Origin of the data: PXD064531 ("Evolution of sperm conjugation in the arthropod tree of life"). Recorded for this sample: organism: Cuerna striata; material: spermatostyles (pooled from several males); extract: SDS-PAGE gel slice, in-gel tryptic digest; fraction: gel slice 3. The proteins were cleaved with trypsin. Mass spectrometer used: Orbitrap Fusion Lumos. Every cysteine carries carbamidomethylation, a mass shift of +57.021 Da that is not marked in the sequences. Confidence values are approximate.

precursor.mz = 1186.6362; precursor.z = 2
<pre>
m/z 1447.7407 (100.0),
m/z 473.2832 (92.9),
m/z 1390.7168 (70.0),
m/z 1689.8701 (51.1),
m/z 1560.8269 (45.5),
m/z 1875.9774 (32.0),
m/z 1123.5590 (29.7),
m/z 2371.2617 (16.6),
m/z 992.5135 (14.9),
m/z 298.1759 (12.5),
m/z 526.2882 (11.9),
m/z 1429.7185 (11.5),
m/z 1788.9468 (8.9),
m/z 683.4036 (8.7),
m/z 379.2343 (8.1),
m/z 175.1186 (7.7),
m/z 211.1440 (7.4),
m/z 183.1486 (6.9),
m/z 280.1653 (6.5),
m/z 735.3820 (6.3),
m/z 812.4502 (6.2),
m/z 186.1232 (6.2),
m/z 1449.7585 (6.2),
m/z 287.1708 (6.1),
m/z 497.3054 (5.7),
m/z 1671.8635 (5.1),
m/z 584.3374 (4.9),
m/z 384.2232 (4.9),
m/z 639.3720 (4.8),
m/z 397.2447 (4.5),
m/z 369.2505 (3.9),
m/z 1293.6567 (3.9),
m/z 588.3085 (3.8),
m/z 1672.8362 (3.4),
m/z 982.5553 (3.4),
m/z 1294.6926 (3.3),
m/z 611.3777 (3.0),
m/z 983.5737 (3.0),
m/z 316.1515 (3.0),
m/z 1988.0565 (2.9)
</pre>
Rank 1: TGKPLSVELGPGIMGSIFDGIQR
Estimated probability: 99%
Runners-up: none found
Molecular formula: C105H174N28O32S; Source protein: H(+)-transporting two-sector ATPase (g.32260, A0A1B6FJR4)
Ions assigned: 1447.7407 y14, 473.2832 y4, 1390.7168 y13, 1689.8701 y16, 1560.8269 y15, 1875.9774 y18, 1123.5590 y10, 992.5135 y9, 298.1759 int PLS, 526.2882 int PLSVE, 1429.7185 y14-H2O, 1788.9468 y17, 683.4036 b7, 175.1186 y1, 211.1440 int PL, 183.1486 int PL-CO, 280.1653 int PLS-H2O, 735.3820 y6, 812.4502 b8, 186.1232 int GK, 287.1708 b3, 497.3054 b5, 1671.8635 y16-H2O, 584.3374 b6, 384.2232 b4, 639.3720 int PLSVEL, 397.2447 int PLSV, 1293.6567 y12, 588.3085 y5, 1672.8362 y16-NH3, 982.5553 b10, 316.1515 int SVE